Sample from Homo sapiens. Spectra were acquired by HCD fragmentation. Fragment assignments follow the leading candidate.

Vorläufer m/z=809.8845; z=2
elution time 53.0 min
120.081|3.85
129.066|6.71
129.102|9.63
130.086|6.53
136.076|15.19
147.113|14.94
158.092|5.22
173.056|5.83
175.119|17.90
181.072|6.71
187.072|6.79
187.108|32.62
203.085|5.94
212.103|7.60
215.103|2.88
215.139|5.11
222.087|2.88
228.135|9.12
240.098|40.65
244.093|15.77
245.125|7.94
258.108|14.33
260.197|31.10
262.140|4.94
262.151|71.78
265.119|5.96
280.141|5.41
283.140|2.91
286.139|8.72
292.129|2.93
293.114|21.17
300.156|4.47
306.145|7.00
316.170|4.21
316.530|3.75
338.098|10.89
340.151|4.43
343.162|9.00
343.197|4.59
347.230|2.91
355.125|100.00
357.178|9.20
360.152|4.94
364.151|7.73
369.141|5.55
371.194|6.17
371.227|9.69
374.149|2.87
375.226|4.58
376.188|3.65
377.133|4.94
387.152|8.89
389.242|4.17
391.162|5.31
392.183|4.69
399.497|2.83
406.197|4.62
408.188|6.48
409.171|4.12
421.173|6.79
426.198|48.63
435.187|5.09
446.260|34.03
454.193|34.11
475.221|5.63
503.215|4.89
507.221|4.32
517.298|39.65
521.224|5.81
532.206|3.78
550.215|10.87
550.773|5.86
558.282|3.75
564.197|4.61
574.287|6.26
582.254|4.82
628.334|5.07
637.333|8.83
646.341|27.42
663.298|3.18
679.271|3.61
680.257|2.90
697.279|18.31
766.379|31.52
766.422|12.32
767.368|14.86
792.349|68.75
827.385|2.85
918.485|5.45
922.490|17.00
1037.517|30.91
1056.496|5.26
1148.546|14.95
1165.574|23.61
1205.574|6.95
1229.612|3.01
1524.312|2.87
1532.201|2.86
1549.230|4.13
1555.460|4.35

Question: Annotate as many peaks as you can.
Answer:
y(1) +K: 147.11
y(2) +L: 260.20
y(3) +E: 389.24
y(4) +G: 446.26
y(5) +A: 517.30
y(6) +E: 646.34
y(8) +LY: 922.49
y(9) +D: 1037.52
y(10) +Q: 1165.57
b(2) +(pyro)-QQ: 240.10
b(3) +D: 355.13
b(4) +V: 454.19
b(5) +Q: 582.25
b(6) +D: 697.28
y(1)-H2O: 129.10
y(1)-NH3: 130.09
y(3)-H2O: 371.23
y(6)-H2O: 628.33
y(10)-NH3: 1148.55
y(10)-H2O^2: 574.29
b(2)-H2O: 222.09
b(3)-NH3: 338.10
b(6)-H2O: 679.27
b(6)-NH3: 680.26
b(7)-H2O: 792.35
a(2): 212.10
a(4): 426.20
internal-AG: 129.07
internal-GE: 187.07
internal-DV-CO: 187.11
internal-DV: 215.10
internal-VQ: 228.14
internal-QD: 244.09
internal-EAG: 258.11
internal-YE-CO: 265.12
internal-YE: 293.11
internal-GEL: 300.16
internal-QDV: 343.16
internal-QDL: 357.18
internal-YEA: 364.15
internal-AGEL: 371.19
internal-EAGE: 387.15
internal-DLY: 392.18
internal-LYE: 406.20
internal-YEAG: 421.17
internal-DLYE: 521.22
imm(Y): 136.08

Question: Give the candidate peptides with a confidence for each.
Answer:
1. (pyro)-QQDVQDLYEAGELK (near certain)

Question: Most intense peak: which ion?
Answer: The ion b(3) accounts for m/z 355.125: the first 3 residues (QQD), charge 1+.